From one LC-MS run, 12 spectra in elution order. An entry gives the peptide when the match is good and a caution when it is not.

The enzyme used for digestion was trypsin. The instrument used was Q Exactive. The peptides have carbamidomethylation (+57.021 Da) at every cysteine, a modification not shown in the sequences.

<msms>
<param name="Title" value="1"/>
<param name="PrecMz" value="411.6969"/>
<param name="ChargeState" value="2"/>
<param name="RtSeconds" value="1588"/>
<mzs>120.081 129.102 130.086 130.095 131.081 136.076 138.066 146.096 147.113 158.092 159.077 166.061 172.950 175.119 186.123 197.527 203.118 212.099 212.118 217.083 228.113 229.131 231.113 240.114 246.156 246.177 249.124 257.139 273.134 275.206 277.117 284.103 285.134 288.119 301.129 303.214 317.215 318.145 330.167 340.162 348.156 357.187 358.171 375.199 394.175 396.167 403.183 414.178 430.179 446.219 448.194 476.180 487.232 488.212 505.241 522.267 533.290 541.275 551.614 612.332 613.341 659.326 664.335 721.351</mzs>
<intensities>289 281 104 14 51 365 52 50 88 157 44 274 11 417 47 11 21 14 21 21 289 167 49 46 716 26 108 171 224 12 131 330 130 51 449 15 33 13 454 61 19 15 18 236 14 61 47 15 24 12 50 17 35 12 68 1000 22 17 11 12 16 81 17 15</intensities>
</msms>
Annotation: none made
Rank 1: none found

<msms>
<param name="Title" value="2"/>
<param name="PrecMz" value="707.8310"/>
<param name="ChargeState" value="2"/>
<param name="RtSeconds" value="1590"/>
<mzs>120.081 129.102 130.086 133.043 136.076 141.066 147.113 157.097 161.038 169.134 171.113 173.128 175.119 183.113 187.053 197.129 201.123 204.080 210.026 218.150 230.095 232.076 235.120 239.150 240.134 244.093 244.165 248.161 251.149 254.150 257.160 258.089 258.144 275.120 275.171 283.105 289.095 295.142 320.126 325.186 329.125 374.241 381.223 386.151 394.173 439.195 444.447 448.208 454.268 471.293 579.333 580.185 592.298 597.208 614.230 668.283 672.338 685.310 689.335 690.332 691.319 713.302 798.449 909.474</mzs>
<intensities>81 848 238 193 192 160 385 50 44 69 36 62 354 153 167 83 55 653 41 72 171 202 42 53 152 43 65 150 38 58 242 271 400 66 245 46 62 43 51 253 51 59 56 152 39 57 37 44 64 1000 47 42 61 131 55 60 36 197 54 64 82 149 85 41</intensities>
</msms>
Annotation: y4 = 471.293, y1-H2O = 129.102, a2 = 204.080, y2-NH3 = 258.144, y1 = 147.113, internal-PVQ = 325.186, y2 = 275.171, y2-H2O = 257.160, y1-NH3 = 130.086, b2 = 232.076, a1 = 133.043, internal-PCQ = 386.151, y8 = 798.449, y4-NH3 = 454.268, y11^2+ = 592.298, y3 = 374.241, internal-GVP = 254.150, b3 = 329.125, y9-NH3 = 909.474
Rank 1: CAPCQGNGVPVQK
Posterior probability: 0.95

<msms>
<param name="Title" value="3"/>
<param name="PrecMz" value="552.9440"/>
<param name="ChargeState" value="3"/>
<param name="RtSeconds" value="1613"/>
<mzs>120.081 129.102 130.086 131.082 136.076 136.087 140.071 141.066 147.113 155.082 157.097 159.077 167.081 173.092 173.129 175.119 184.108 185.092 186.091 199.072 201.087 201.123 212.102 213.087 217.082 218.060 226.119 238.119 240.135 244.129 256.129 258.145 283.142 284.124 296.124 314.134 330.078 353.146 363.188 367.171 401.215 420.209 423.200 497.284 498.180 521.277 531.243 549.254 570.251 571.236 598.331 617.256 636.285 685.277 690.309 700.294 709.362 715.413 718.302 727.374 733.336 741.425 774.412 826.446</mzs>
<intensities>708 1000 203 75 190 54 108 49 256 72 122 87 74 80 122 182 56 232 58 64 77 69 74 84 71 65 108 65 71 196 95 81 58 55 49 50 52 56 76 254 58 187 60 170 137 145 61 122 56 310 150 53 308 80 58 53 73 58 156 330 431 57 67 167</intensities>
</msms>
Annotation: y6 = 727.374, b6-NH3 = 571.236, y2 = 244.129, y4 = 497.284, y7 = 826.446, y5 = 598.331, y2-H2O = 226.119, b2-NH3 = 213.087, b7-H2O = 685.277, b2-H2O = 212.102, y6-H2O = 709.362, b3-H2O = 283.142, b6-H2O = 570.251, b3-NH3 = 284.124
Rank 1: QTASAEDKVETPRPQ
Posterior probability: 0.90

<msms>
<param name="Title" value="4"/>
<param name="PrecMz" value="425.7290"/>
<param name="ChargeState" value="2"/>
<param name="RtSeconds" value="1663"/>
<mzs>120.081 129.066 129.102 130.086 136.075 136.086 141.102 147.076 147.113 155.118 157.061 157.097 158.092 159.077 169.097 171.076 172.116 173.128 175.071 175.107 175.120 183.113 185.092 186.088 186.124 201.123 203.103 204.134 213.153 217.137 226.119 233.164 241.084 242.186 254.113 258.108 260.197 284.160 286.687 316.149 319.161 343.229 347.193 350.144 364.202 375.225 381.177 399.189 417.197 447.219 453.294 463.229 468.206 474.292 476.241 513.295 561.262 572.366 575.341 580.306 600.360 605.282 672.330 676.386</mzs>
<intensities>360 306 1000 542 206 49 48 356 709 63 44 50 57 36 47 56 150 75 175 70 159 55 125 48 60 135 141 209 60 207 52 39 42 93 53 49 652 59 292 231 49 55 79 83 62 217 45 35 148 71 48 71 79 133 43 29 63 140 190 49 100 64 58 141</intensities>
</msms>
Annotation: y1-H2O = 129.102, y1 = 147.113, y2 = 260.197, y1-NH3 = 130.086, internal-TVD = 316.149, y3 = 375.225, y5 = 575.341, y4 = 474.292, y2-H2O = 242.186, b2-H2O = 171.076, b3-H2O = 258.108, b5 = 476.241
Rank 1: TSSTVDLK
Posterior probability: 0.85

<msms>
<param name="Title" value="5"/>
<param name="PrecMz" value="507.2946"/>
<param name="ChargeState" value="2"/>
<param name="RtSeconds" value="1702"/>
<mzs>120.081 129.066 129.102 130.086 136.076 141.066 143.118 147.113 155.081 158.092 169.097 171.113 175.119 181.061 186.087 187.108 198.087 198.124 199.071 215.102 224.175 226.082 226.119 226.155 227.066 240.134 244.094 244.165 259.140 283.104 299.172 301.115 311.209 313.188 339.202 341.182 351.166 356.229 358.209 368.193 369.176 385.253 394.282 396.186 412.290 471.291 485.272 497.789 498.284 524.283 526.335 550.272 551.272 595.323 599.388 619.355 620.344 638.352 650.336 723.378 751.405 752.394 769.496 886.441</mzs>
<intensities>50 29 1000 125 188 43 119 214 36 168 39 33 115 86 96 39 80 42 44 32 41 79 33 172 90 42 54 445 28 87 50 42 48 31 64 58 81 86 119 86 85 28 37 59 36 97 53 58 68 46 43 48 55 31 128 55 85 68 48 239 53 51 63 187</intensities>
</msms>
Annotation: y1-H2O = 129.102, y2 = 244.165, y1 = 147.113, y2-H2O = 226.155, y5 = 599.388, y1-NH3 = 130.086, y3 = 358.209, y4 = 471.291, b2-NH3 = 227.066, b3-H2O = 283.104, internal-KLN = 356.229, b2-H2O = 226.082, prec-NH3^2+ = 498.284, b6-NH3 = 638.352, y7 = 769.496, b4-H2O = 396.186, prec-H2O^2+ = 497.789, y3-NH3 = 341.182, b2 = 244.094, b7-H2O = 751.405, b7-NH3 = 752.394, b5-H2O = 524.283, b3 = 301.115, internal-GIKL = 412.290, y7^2+ = 385.253
Rank 1: QDGIKLNPK picked at isotope +1
Posterior probability: 0.90

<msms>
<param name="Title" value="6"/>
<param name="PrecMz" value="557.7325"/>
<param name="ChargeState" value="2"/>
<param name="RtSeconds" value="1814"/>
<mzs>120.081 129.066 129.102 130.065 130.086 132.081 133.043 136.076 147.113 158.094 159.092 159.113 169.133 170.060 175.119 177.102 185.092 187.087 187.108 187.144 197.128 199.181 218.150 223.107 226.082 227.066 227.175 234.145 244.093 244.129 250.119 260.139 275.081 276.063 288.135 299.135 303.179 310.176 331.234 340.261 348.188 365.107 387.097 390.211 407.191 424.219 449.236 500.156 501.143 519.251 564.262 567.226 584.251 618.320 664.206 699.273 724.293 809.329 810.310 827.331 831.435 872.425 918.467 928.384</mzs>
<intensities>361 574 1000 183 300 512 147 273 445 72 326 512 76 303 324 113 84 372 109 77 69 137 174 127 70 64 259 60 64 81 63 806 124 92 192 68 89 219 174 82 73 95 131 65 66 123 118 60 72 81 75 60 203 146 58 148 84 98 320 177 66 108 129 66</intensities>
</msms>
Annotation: y1-H2O = 129.102, a2 = 260.139, y1 = 147.113, Imm-W = 159.092, y6-NH3 = 810.310, y1-NH3 = 130.086, Imm-Y = 136.076, y2 = 310.176, y4 = 584.251, b2 = 288.135, y6 = 827.331, y5 = 699.273, Imm-C(cam) = 133.043, y3 = 424.219, y6-H2O = 809.329, y3-NH3 = 407.191, y4-NH3 = 567.226
Rank 1: TWQDCNYK
Posterior probability: 0.95
Probable co-eluting peptide: SVGFCDTNSK [z=2] - b2 = 187.108, y2 = 234.145, b3 = 244.129, y3 = 348.188, y4 = 449.236, y5 = 564.262, y6 = 724.293, y8 = 928.384

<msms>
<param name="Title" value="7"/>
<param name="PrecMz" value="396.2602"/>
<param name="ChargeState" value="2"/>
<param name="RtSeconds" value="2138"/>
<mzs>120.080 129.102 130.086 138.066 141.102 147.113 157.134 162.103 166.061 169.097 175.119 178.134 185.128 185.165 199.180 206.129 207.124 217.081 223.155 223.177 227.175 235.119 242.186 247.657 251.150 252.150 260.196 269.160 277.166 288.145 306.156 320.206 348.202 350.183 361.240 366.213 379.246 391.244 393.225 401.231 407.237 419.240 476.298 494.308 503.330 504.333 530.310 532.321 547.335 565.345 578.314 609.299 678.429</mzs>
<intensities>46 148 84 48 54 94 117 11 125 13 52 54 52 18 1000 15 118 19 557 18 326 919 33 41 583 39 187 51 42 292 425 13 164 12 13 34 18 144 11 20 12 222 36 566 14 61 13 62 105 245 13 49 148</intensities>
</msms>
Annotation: a2 = 199.180, y4 = 494.308, b2 = 227.175, y5 = 565.345, internal-AHLP = 419.240, internal-HLP = 348.202, y1-H2O = 129.102, y6 = 678.429, y1 = 147.113, y1-NH3 = 130.086, y4^2+ = 247.657, y4-H2O = 476.298
Rank 1: LLAHLPK
Posterior probability: 0.35
Runners-up: LLAHPLK, probability 0.25
These differ by one swap of neighbours.

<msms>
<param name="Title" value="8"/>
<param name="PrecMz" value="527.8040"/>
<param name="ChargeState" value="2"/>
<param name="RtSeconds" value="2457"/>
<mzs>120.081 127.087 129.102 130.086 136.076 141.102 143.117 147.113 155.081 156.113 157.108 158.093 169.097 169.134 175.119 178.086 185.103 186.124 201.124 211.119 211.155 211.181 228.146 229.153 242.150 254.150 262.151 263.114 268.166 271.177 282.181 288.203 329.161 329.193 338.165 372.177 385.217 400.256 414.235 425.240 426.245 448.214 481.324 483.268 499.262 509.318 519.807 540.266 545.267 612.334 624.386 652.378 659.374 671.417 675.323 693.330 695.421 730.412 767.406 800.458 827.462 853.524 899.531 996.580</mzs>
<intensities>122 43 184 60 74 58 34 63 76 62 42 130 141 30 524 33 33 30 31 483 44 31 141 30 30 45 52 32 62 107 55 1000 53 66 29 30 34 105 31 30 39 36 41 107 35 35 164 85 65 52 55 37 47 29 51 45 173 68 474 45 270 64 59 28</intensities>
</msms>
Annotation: y2 = 288.203, y1 = 175.119, b7 = 767.406, internal-RA = 228.146, b2 = 169.097, y1-NH3 = 158.093, y2-NH3 = 271.177, y6 = 730.412, a2 = 141.102, y5 = 659.374, y1-H2O = 157.108, a5 = 481.324, b5 = 509.318, internal-LEE = 372.177
Rank 1: APRALEEIR
Posterior probability: 0.85
Probable co-eluting peptide: RVENIVGIR [z=2] - b3 = 385.217, b4 = 499.262, y6 = 671.417, y7 = 800.458, y8 = 899.531

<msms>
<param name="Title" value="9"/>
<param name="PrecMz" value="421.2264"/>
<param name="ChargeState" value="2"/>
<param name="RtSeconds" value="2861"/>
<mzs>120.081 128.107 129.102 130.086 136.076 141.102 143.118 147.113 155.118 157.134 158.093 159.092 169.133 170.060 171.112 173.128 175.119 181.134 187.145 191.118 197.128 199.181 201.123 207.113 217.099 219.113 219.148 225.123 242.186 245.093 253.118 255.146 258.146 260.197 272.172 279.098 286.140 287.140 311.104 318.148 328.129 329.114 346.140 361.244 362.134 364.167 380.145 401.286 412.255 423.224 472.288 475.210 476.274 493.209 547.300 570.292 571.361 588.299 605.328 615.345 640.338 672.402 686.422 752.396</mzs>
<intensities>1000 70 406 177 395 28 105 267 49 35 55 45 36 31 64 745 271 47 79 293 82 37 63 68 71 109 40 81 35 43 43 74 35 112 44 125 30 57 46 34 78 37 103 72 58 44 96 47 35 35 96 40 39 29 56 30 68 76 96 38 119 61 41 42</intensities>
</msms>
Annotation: y1 = 175.119, y5 = 588.299, y2-NH3 = 255.146, y1-NH3 = 158.093, y2 = 272.172, y5-NH3^2+ = 286.140, b5 = 570.292
Rank 1: PRVGCPR
Posterior probability: 0.45
Runners-up: VPGRCPR, probability 0.10
More than one sequence is compatible with the scan.

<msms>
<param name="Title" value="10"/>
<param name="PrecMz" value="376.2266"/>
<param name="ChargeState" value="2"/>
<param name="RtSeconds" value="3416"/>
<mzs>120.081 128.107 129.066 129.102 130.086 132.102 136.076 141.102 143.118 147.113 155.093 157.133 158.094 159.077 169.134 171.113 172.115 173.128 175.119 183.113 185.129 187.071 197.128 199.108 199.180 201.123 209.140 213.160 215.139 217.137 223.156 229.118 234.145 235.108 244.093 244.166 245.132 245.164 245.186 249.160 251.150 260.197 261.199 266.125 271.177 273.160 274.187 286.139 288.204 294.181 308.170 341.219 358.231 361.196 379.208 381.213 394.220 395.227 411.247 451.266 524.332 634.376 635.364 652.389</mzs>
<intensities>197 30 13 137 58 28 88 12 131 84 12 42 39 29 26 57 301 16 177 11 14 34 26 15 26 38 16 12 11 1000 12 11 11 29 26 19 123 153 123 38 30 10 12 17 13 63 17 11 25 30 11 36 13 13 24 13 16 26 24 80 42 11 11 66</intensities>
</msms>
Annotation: none made
Rank 1: no peptide assigned

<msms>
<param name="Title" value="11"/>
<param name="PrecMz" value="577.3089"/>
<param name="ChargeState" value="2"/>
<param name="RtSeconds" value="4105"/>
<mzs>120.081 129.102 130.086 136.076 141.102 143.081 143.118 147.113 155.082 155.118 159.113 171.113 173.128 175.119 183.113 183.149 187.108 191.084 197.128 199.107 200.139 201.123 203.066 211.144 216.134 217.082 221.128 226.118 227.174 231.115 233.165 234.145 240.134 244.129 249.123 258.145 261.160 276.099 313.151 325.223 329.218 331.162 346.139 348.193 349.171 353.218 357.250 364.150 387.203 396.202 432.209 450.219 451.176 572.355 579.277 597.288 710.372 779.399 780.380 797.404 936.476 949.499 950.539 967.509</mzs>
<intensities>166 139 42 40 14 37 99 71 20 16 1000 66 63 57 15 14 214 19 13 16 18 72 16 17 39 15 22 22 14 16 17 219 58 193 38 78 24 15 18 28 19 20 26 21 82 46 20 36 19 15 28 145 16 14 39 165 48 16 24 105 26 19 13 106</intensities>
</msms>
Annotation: none made
Rank 1: no confident match

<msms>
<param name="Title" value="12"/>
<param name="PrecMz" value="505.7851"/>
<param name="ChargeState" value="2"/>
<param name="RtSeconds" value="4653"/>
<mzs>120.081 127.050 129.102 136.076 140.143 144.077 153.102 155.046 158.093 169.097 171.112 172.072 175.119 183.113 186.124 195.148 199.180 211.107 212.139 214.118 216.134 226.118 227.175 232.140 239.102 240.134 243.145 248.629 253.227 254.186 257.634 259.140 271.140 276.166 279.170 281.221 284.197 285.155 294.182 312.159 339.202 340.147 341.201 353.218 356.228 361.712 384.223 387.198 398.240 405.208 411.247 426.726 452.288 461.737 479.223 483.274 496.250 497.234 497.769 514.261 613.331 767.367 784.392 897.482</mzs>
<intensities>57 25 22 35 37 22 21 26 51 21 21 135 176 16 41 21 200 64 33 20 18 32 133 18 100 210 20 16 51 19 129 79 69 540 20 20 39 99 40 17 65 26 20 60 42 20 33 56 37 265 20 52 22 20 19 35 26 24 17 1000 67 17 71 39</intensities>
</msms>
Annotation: none made
Rank 1: no peptide assigned